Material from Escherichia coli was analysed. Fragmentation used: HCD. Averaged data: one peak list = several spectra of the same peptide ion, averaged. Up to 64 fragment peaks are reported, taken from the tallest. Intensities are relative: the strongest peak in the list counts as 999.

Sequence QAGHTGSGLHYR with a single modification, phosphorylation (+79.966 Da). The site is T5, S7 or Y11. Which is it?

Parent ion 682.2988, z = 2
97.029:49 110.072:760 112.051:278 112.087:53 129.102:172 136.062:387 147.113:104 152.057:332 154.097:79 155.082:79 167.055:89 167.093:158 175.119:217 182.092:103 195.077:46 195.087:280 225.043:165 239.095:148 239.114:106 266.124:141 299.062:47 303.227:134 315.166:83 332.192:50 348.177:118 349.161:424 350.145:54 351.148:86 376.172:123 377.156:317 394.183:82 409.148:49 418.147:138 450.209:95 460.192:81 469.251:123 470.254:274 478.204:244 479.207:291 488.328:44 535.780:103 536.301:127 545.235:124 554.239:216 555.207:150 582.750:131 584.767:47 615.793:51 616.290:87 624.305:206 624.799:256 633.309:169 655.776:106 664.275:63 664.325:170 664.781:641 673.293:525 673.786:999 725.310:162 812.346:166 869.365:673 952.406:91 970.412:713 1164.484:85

It sits on Y11: QAGHTGSGLHY(+79.97)R. Supporting ion data: y2 at 418.147, y3 at 555.207 and y5 at 725.310. Fit: Y11, not S7. Localization to Y11 is in line with y5 at 725.310, y6 at 812.346 and y7 at 869.365; localization to T5 is not.

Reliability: very high
Assigned peaks: {"immonium H": 110.072, "immonium R-NH3": 112.087, "int(GH-CO)": 167.093, "y1": 175.119, "b2-H2O": 182.092, "int(GH)": 195.087, "b3-H2O": 239.114, "int(AGH)": 266.124, "int(GSGL)": 315.166, "b4-H2O": 376.172, "b4-NH3": 377.156, "b4": 394.183, "y2": 418.147, "b5-NH3": 478.204, "y9-H2O++": 545.235, "y9++": 554.239, "y3": 555.207, "y10++": 582.750, "parent-H3PO4++": 633.309, "parent-H2O++": 673.293, "parent-NH3++": 673.786, "y5": 725.310, "y6": 812.346, "y7": 869.365, "y8-H2O": 952.406, "y8": 970.412, "y10": 1164.484}